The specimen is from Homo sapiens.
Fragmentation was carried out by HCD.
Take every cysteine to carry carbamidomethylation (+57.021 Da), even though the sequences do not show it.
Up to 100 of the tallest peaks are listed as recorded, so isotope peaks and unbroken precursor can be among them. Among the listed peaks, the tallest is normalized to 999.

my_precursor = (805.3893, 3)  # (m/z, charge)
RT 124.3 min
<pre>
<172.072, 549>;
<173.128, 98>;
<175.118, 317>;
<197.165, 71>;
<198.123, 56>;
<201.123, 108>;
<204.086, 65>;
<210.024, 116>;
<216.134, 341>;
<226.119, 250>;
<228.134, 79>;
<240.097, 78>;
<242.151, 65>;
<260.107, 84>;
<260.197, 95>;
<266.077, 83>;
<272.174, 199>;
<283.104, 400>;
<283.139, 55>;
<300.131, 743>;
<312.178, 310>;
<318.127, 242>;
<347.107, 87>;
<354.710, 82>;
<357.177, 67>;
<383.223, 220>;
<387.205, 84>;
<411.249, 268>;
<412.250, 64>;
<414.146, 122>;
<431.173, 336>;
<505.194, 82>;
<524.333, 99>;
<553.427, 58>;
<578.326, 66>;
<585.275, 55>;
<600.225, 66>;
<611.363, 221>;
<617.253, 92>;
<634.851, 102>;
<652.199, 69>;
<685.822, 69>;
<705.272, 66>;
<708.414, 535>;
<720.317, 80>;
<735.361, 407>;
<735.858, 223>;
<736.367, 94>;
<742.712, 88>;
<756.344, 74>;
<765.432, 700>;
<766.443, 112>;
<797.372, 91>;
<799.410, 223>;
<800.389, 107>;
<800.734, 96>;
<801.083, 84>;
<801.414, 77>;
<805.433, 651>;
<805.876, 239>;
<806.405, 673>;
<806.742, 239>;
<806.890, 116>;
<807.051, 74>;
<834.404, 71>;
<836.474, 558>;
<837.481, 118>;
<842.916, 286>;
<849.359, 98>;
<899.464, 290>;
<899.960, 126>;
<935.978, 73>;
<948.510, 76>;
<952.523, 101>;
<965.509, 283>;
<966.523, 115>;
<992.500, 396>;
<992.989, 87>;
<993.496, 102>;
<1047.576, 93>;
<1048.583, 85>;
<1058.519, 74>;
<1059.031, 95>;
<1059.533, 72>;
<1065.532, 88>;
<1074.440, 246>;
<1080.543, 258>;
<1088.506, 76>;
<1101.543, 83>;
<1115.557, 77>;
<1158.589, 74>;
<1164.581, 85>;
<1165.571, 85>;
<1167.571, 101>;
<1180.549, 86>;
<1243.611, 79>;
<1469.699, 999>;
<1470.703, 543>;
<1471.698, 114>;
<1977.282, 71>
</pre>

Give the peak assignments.
y13 (1469.699), b2 (300.131), y7 (765.432), y8 (836.474), b1 (172.072), y13 13C (1470.703), y6 (708.414), y13 2+ (735.361), b2-NH3 (283.104), y17 2+ (992.500), internal SK (216.134), b3 (431.173), y1 (175.118), y2 (312.178), y16 2+ (899.464), y15 2+ (842.916), y9 (965.509), y3 (411.249), y10 (1080.543), internal AGP (226.119), internal MW (318.127), y14 2+ (799.410), y13 2+ 13C (735.858), y5 (611.363), y7 2+ (383.223), y16 2+ 13C (899.960), b3-NH3 (414.146), y8 13C (837.481), y13 13C2 (1471.698), internal IS (201.123), y4 (524.333), internal IS-CO (173.128), y13 2+ 13C2 (736.367), b4 (617.253), internal WIS (387.205), internal QM (260.107), y6 2+ (354.710), internal PEYD (505.194), y11 (1243.611), y9-NH3 (948.510), y15-NH3 2+ (834.404), internal PEYDEA (705.272), b4-NH3 (600.225), y3 13C (412.250), internal SK-H2O (198.123)

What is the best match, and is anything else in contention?
(carb)-QQMWISKPEYDEAGPSIVHR (prob. 99%)

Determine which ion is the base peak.
The signal at m/z 1469.699 is annotated y13: the last 13 residues (PEYDEAGPSIVHR), charge 1+.

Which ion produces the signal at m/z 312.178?
The ion y2 gives the peak at m/z 312.178; it corresponds to the last 2 residues (HR), charge 1+.

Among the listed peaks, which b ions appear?
b1, b2, b3 and b4.

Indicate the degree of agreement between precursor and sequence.
Taking 805.3901 as the calculated m/z, the error equals -1.0 ppm.